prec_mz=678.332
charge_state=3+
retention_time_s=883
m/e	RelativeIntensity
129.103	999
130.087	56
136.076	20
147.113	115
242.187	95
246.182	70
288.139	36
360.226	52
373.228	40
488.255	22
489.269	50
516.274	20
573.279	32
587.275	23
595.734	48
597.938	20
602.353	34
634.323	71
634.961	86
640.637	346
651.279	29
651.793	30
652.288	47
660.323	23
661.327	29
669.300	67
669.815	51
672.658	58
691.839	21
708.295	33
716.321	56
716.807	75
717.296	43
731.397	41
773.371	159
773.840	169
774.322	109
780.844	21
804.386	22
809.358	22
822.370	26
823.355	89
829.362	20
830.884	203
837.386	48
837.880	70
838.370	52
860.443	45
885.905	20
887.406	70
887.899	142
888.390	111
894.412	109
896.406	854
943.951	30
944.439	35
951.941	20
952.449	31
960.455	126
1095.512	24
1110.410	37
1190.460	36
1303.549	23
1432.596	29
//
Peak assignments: y1 +K = 147.113, y2 +V = 246.182, y3 +N = 360.226, y4 +E = 489.269, y5 +I = 602.353, y6 +E = 731.397, y7 +E = 860.443, y10^2 +RNH = 634.323, y11^2 +D = 691.839, y12^2 +Y = 773.371, y13^2 +D = 830.884, y14^2 +M = 896.406, y14^3 = 597.938, y15^2 +K = 960.455, y15^3 = 640.637, b2 +IK = 242.187, b3 +M = 373.228, b4 +D = 488.255, b9^2 = 587.275, b11^2 +EE = 716.321, b13^2 +IE = 837.386, b14^2 +N = 894.412, b15^2 +V = 943.951, y1-H2O = 129.103, y1-NH3 = 130.087, y13-NH3^2 = 822.370, y14-H2O^2 = 887.406, y14-NH3^2 = 887.899, y15-NH3^2 = 951.941, parent-NH3^3 = 672.658, immonium Y = 136.076, b13^2 iso1 = 837.880, y15-NH3^2 iso1 = 952.449
Potential peptides:
#1 IKMDYDRNHEEIENVK	99%
Theoretical neutral mass: 2031.9684 Da
Cleavages seen: 13 of 15
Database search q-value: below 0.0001
Protein's organism: Methanococcus maripaludis
Precursor neutral mass: 2031.974 Da
Order not shown by the fragments: R7-H9

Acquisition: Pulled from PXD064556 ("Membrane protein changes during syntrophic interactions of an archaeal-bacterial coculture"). The study covers Nitratidesulfovibrio vulgaris str. Hildenborough and Methanococcus maripaludis S2. Experimental condition: treatment: monoculture; material: whole cells; medium: CCMA medium, anaerobic, 37 °C; time: stationary phase. Enzyme: trypsin. Instrument: Orbitrap Exploris 480 (fragmentation by HCD).